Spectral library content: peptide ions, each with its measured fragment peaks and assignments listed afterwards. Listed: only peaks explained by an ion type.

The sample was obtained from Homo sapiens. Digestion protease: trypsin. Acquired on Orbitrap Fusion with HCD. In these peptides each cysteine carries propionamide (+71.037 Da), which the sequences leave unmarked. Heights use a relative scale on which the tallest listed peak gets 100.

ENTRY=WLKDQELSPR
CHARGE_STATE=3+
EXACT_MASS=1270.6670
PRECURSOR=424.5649
    101.0717(21) imm Q
    102.0561(32) imm E
    129.1127(13) imm R
    158.0926(9) y1-NH3+
    159.0924(100) imm W
    175.1198(69) y1+
    255.1469(27) y2-NH3+
    272.1736(34) y2+
    359.2058(55) y3+
    472.2910(36) y4+
    486.7602(13) y8++
    487.2630(14) y8++ isotope
    543.3005(12) b4+
    601.3366(14) y5+
    844.4175(54) y7+
Reliability: near certain